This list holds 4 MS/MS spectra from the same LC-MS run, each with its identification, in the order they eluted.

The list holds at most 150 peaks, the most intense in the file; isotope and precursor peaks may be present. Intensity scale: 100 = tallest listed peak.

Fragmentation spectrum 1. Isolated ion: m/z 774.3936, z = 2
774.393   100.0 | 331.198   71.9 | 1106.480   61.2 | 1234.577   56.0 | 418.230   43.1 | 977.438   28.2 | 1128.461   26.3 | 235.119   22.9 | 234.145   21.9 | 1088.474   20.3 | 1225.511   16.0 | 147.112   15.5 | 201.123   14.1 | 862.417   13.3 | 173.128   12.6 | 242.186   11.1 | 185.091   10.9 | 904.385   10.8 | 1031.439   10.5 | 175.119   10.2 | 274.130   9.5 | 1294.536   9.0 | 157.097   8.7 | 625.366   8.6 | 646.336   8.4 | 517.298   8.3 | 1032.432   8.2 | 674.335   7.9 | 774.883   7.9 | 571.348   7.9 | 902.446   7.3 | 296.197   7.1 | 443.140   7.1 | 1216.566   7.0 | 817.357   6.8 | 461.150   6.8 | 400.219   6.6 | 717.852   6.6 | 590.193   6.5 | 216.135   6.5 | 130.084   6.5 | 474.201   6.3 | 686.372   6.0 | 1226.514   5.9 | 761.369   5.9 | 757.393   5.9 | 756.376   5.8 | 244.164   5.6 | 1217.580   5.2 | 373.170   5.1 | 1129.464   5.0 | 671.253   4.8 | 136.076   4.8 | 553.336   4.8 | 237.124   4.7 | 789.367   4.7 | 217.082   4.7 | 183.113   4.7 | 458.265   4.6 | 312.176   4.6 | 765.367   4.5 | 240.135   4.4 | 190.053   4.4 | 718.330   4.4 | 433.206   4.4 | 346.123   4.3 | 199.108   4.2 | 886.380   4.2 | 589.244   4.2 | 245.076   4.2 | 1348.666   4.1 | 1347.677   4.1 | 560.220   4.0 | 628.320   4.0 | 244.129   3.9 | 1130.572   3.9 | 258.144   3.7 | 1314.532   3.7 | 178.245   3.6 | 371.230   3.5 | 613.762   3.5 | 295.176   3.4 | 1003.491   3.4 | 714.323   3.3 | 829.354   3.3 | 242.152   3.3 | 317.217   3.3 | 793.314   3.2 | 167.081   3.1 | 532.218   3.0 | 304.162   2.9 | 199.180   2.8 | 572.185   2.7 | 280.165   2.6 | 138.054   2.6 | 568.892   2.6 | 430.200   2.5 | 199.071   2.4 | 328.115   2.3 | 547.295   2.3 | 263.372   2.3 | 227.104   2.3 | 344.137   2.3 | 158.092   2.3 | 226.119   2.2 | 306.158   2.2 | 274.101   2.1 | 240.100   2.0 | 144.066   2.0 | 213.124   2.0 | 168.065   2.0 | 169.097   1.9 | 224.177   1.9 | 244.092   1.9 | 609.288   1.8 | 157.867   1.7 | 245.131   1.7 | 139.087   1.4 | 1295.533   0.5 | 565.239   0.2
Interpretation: LSLKEDTDEVSPSK
Reliability: very strong, 99%
Bond coverage: 13 of 13
Fragment ions:
ion	m/z
y1-NH3	130.084
y1	147.112
internal SP-CO	157.097
internal SP-H2O	167.081
a2	173.128
b2-H2O	183.113
internal SP	185.091
internal DT-H2O	199.071
b2	201.123
y2-H2O	216.135
internal DT	217.082
y2	234.145
internal KE-H2O	240.135
internal LK	242.186
internal ED	245.076
internal KE	258.144
b3-H2O	296.197
internal EDT-H2O	328.115
y3	331.198
internal EDT	346.123
internal LKE	371.230
internal KED	373.170
y4-H2O	400.219
y4	418.230
internal EDTD	461.150
y5	517.298
b5-H2O	553.336
b5	571.348
y6	646.336
y12++	674.335
b6	686.372
y13++	717.852
y7	761.369
p++	774.393
y8	862.417
b8	902.446
y9	977.438
y10-H2O	1088.474
y10	1106.480
y11-H2O	1216.566
y11-H2O M+1	1217.580
y11	1234.577
y12	1347.677

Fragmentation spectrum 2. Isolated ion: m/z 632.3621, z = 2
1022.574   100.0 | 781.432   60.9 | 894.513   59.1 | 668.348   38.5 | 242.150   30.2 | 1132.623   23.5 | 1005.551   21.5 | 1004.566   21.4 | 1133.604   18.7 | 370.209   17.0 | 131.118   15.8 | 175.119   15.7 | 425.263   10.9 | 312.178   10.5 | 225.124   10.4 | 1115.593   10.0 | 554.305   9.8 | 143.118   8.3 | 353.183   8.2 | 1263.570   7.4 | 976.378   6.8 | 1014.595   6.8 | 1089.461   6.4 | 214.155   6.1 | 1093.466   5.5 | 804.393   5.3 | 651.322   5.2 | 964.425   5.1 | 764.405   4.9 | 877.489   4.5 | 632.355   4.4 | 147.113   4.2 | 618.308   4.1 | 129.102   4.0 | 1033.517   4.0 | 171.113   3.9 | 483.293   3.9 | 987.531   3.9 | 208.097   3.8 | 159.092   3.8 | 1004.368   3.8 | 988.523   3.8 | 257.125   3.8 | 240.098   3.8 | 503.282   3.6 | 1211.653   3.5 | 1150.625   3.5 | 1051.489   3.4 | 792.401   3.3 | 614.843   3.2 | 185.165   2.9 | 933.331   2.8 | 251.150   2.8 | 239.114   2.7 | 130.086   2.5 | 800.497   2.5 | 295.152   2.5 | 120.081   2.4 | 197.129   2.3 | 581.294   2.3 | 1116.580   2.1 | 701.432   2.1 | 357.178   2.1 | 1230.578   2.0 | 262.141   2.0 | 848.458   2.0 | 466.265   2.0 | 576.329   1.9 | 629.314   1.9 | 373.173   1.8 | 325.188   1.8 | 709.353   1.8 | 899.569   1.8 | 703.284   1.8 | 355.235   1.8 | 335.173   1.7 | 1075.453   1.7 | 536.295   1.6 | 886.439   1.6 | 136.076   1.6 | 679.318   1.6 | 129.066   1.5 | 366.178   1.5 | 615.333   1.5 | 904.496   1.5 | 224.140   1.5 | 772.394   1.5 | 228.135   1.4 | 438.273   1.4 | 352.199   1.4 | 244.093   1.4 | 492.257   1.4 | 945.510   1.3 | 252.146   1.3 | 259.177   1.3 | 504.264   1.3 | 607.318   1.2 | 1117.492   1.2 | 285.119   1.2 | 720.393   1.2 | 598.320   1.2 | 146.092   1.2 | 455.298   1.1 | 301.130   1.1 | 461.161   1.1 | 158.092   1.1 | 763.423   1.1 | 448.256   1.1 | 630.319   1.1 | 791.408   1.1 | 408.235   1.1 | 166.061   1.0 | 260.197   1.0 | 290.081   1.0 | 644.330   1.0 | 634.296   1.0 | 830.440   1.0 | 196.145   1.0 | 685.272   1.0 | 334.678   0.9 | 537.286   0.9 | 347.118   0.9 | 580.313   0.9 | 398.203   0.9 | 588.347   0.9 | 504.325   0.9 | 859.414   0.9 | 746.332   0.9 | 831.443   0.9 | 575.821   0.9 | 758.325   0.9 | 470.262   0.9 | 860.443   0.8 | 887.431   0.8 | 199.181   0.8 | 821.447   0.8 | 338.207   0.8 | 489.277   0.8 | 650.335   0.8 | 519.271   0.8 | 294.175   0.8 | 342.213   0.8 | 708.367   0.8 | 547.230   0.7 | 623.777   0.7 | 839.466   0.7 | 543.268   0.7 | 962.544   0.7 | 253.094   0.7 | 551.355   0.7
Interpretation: LQQLLNELHR
Reliability: very strong, 99%
Bond coverage: 9 of 9
Fragment ions:
ion	m/z
y1-NH3	158.092
y1	175.119
a2	214.155
b2-H2O	224.140
b2-NH3	225.124
internal LN	228.135
b2	242.150
internal NE	244.093
internal LH	251.150
internal QQ	257.125
y2-NH3	295.152
y2	312.178
y5++	334.678
a3	342.213
b3-H2O	352.199
b3-NH3	353.183
internal QLL	355.235
internal LNE	357.178
b3	370.209
y3-NH3	408.235
y3	425.263
a4	455.298
b4-NH3	466.265
internal LLNE	470.262
b4	483.293
y8-NH3++	503.282
y4-H2O	536.295
y4	554.305
y9++	575.821
y5-H2O	650.335
y5-NH3	651.322
y5	668.348
y6-H2O	763.423
y6-NH3	764.405
y6	781.432
b7-H2O	821.447
b7	839.466
y7-NH3	877.489
y7	894.513
y8-H2O	1004.566
y8-NH3	1005.551
y8	1022.574
y9-H2O	1132.623
y9-NH3	1133.604
y9	1150.625
Another precursor seems to contribute: AVEC(cam)WNLEDK [z=2] - y1 147.113, b2 171.113, y2 262.141, y4 504.264, y5 618.308, y6 804.393, y7 964.425, y8 1093.466

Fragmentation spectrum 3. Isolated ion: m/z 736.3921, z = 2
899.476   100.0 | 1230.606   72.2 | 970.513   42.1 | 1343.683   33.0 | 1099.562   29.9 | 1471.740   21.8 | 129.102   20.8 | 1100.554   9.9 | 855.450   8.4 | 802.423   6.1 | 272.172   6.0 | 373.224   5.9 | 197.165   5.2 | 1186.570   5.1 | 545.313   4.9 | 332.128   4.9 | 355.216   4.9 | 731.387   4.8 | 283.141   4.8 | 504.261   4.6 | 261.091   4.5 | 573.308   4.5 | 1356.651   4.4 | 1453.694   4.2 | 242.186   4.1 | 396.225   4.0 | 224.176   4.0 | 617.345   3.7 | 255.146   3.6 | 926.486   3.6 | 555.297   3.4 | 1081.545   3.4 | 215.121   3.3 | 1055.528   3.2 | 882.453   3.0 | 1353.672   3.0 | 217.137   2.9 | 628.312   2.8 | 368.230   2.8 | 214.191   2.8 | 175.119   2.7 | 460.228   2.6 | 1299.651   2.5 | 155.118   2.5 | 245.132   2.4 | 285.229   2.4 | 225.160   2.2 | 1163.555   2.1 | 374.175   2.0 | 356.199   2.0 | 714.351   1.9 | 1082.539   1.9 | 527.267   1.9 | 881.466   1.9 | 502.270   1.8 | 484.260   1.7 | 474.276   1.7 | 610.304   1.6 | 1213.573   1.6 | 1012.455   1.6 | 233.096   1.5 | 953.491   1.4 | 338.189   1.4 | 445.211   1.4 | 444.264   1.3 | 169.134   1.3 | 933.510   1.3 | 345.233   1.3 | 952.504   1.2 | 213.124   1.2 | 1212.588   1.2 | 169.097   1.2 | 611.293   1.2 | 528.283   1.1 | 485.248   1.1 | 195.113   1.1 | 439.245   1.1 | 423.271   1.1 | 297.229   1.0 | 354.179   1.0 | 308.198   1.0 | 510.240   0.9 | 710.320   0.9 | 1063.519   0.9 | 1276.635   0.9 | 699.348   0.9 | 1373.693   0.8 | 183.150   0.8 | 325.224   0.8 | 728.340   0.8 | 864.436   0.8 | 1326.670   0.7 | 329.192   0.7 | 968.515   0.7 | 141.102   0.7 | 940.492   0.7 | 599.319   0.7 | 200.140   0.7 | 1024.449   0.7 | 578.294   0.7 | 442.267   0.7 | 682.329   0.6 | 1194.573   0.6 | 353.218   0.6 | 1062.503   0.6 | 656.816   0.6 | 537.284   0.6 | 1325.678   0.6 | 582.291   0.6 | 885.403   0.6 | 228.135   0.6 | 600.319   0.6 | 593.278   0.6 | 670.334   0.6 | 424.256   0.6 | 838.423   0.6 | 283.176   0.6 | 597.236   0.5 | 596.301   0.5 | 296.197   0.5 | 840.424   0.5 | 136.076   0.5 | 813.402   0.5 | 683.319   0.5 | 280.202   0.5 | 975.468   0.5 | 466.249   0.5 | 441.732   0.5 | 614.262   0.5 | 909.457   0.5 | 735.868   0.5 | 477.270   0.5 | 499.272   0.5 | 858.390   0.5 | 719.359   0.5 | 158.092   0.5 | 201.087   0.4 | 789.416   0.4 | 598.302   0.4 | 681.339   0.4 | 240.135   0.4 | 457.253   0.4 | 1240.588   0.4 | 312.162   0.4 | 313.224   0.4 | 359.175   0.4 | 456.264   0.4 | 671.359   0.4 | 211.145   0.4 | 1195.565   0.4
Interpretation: KLMEAPANIMTPR
Reliability: very strong, 99%
Bond coverage: 12 of 12
Fragment ions:
ion	m/z
internal AP-CO	141.102
y1-NH3	158.092
internal AP	169.097
y1	175.119
internal NI-CO	200.140
internal EA	201.087
a2	214.191
internal LM-CO	217.137
b2-H2O	224.176
b2-NH3	225.160
internal NI	228.135
internal MT	233.096
internal APA	240.135
b2	242.186
internal LM	245.132
y2-NH3	255.146
internal ME	261.091
y2	272.172
internal PAN	283.141
internal MEA	332.128
a3	345.233
internal APAN	354.179
b3-H2O	355.216
b3-NH3	356.199
internal NIM	359.175
b3	373.224
internal LME	374.175
internal PANI	396.225
y8-NH3++	441.732
internal LMEA	445.211
a4	474.276
b4-H2O	484.260
b4-NH3	485.248
b4	502.270
y4	504.261
internal PANIM	527.267
a5	545.313
b5-H2O	555.297
b5	573.308
y5	617.345
internal PANIMT	628.312
y6	731.387
y7	802.423
y8-H2O	881.466
y8-NH3	882.453
y8	899.476
y9-H2O	952.504
y9-NH3	953.491
b9	968.515
y9	970.513
b10-H2O	1081.545
b10	1099.562
y11-H2O	1212.588
y11-NH3	1213.573
y11	1230.606
y12-H2O	1325.678
y12-H2O M+1	1326.670
y12	1343.683

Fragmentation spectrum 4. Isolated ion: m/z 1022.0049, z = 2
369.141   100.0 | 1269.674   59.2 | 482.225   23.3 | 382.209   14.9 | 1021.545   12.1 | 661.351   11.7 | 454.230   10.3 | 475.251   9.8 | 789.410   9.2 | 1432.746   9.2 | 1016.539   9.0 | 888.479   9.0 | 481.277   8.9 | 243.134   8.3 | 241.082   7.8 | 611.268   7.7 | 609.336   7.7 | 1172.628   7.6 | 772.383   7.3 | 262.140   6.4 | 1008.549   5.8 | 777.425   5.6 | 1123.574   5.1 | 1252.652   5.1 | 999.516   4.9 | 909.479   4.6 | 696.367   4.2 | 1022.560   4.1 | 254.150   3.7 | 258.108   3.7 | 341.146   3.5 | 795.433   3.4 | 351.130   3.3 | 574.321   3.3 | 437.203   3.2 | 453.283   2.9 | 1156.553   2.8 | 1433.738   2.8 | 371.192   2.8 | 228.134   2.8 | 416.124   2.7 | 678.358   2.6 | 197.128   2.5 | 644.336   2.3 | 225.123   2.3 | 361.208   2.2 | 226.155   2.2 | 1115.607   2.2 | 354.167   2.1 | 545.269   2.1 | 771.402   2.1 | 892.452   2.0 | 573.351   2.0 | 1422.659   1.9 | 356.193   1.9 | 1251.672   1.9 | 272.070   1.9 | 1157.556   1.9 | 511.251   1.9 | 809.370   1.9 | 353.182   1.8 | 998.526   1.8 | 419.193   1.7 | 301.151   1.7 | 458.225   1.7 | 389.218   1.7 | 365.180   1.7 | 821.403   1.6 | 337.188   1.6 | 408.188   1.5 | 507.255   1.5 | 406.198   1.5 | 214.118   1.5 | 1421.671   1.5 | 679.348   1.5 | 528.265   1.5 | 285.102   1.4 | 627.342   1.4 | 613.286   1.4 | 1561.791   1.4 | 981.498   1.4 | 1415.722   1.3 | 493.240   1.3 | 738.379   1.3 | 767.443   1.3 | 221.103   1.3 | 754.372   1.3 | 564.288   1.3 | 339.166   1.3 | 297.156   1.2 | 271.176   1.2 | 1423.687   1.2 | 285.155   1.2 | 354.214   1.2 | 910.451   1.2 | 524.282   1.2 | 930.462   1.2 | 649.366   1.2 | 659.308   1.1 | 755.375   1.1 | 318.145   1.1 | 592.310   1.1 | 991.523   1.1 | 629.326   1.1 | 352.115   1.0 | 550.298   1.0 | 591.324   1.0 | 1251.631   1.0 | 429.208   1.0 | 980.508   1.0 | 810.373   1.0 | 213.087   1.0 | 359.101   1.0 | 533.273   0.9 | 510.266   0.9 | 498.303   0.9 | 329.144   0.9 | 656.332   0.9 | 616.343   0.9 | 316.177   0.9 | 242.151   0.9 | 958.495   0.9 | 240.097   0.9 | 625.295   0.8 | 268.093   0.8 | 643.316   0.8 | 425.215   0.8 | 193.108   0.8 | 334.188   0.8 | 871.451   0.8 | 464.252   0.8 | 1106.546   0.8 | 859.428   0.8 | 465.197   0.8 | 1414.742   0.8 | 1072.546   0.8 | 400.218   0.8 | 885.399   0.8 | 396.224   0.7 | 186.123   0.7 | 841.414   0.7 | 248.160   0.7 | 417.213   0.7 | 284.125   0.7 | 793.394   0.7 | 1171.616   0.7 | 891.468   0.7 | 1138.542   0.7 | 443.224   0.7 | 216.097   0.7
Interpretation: (pyro)-QEQLEYPGVQVQSVNVDK
Reliability: very strong, 99%
Bond coverage: 15 of 17
Fragment ions:
ion	m/z
internal VN-CO	186.123
a2	213.087
internal VN	214.118
internal QS	216.097
internal LE-H2O	225.123
internal VQ	228.134
internal EQ-H2O	240.097
b2	241.082
internal QL	242.151
internal LE	243.134
internal PGV	254.150
internal EQ	258.108
y2	262.140
internal GVQ	285.155
internal SVN	301.151
internal YPG	318.145
internal NVD	329.144
a3	341.146
b3-H2O	351.130
b3-NH3	352.115
internal EQL-H2O	353.182
internal QVQ	356.193
y3	361.208
b3	369.141
internal EQL	371.192
internal PGVQ	382.209
internal SVNV	400.218
internal LEY	406.198
internal YPGV	417.213
internal QSVN	429.208
internal QVQS	443.224
a4	454.230
y4-NH3	458.225
b4-NH3	465.197
y4	475.251
internal PGVQV	481.277
b4	482.225
y5	574.321
internal PGVQVQ	609.336
b5	611.268
y6	661.351
y7-H2O	771.402
y7-NH3	772.383
y7	789.410
y8-NH3	871.451
y8	888.479
y9-H2O	998.526
y9-NH3	999.516
y9	1016.539
y10	1115.607
y11	1172.628
y12-H2O	1251.672
y12-NH3	1252.652
y12	1269.674
y13-H2O	1414.742
y13-NH3	1415.722
y13	1432.746
y13 M+1	1433.738
y14	1561.791

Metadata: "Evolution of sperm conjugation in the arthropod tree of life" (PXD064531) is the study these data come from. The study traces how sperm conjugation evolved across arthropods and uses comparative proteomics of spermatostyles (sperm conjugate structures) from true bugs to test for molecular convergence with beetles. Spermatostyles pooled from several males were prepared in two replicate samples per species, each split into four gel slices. Experimental condition: organism: Cuerna striata; material: spermatostyles (pooled from several males); extract: SDS-PAGE gel slice, in-gel tryptic digest; fraction: gel slice 2. Proteolysis: trypsin. The peptides were measured on Orbitrap Fusion Lumos.